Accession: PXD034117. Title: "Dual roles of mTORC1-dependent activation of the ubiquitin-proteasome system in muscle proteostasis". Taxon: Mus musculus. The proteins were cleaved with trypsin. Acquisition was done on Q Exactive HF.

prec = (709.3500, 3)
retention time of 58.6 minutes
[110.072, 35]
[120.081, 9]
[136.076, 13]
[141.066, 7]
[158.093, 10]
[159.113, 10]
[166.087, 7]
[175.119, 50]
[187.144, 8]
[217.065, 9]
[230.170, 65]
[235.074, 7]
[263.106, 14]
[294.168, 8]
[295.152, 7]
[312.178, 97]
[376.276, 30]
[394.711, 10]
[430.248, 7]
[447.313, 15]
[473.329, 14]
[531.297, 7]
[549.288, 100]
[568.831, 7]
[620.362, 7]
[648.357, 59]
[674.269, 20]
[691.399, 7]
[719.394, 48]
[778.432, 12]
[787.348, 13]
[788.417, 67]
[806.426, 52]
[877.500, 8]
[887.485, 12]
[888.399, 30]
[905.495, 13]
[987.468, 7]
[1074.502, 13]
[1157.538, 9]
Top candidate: [+229.1629]-GFDVASVM[+15.9949]SVTLSC[+57.0215]DHR (almost certain)
Modified residues: a TMT 6/10/11-plex tag on the N-terminus, oxidation on M8 and carbamidomethylation on C14
Chemical formula: C86[13C]4H145N24[15N]O30S2
Precursor mass error: +6.9 ppm
Bonds covered: 12 of 16
Protein: Dihydrolipoyllysine-residue acetyltransferase component of pyruvate dehydrogenase complex, mitochondrial (Dlat, Q8BMF4)
Measured neutral mass: 2125.028 Da
Ion assignments:
| m/z | ion |
|---|---|
| 549.288 | b3 |
| 312.178 | y2 |
| 788.417 | b6-H2O |
| 230.170 | tag ion |
| 648.357 | b4 |
| 806.426 | b6 |
| 175.119 | y1 |
| 719.394 | b5 |
| 110.072 | H immonium |
| 888.399 | y7 |
| 674.269 | y5 |
| 905.495 | b7 |
| 1074.502 | y9 |
| 787.348 | y6 |
| 778.432 | a6 |
| 887.485 | b7-H2O |
| 158.093 | y1-NH3 |
| 120.081 | F immonium |
| 217.065 | internal M[+15.9949]S-H2O |
| 1157.538 | y10-CH4SO |
| 877.500 | a7 |
| 294.168 | y2-H2O |
| 987.468 | y8 |
| 620.362 | a4 |
| 691.399 | a5 |
| 235.074 | internal M[+15.9949]S |
| 295.152 | y2-NH3 |